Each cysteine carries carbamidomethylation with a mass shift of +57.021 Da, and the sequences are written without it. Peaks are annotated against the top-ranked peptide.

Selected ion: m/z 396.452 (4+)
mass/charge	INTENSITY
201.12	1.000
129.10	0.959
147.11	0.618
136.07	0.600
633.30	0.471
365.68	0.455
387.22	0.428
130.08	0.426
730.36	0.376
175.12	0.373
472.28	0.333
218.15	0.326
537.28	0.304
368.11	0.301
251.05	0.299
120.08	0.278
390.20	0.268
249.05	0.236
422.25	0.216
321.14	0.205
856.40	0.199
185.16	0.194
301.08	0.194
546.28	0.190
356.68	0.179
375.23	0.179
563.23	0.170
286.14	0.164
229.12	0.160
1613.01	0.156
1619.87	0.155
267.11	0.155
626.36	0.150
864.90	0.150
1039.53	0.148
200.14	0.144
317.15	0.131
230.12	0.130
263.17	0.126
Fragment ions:
175.12: y1+ +R
230.12: y3++ +HF
546.28: y4+ +S
633.30: y5+ +S
317.15: y5++
730.36: y6+ +P
365.68: y6++
321.14: b5++
356.68: y6-H2O++
1039.53: y9-NH3+
120.08: immonium F
Possible identities:
1. M(+15.99)KHNNVIPSSHFR (secure, 99%)
PTMs: oxidation on M1; Chemical formula: C68H107N23O19S; Cleavages seen: 6 of 12; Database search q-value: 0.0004; Precursor neutral mass: 1581.779 Da; Residues whose order the peaks leave open: M1-N5, V6-I7, H11-F12

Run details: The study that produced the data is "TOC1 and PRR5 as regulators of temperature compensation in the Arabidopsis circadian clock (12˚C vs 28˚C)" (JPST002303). The analysed material came from Arabidopsis thaliana. Proteins were proteolysed with trypsin. The instrument in this experiment was Orbitrap Exploris 480; ions were fragmented by HCD.